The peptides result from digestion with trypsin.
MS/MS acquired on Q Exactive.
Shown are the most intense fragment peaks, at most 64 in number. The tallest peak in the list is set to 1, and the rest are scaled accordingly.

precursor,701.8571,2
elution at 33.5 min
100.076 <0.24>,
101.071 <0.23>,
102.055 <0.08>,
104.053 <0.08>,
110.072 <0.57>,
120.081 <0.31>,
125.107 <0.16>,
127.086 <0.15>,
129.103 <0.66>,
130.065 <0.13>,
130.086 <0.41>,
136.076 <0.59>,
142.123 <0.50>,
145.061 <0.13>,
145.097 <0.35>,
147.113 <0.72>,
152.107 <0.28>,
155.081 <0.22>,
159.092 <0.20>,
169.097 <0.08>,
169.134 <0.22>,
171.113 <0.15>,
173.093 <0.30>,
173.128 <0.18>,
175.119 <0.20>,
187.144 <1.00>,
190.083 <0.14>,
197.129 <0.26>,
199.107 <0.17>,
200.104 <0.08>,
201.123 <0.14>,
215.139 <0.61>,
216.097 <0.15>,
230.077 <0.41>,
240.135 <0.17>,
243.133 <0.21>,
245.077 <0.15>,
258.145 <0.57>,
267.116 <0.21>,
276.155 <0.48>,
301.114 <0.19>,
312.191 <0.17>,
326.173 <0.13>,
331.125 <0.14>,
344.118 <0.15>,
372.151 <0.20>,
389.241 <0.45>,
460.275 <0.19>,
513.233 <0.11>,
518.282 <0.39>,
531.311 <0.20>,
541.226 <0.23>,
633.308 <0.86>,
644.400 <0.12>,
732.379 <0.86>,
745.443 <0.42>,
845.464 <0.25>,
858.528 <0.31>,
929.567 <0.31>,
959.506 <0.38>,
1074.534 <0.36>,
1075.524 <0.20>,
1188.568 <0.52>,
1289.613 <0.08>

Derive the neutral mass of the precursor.
The neutral mass is 1401.700 Da, from (m/z − 1.00728) × 2.

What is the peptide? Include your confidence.
LTNDNLVDELEK
ID confidence: almost certain

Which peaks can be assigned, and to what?
immonium E: 102.055
y1-H2O: 129.103
y1-NH3: 130.086
y1: 147.113
a2: 187.144
b2-H2O: 197.129
b2: 215.139
int(TN): 216.097
int(ND): 230.077
int(EL): 243.133
int(DE): 245.077
y2-H2O: 258.145
y2: 276.155
int(TND): 331.125
int(NDN): 344.118
y3: 389.241
y4: 518.282
b5-NH3: 541.226
y5: 633.308
y6: 732.379
y7: 845.464
y8: 959.506
y9: 1074.534
y10: 1188.568
y11: 1289.613

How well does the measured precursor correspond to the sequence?
Calculated m/z: 701.8566; error: +0.6 ppm.

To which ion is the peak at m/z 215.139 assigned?
The peak at m/z 215.139 is assigned to b2, which represents the first 2 residues (LT), charge 1+.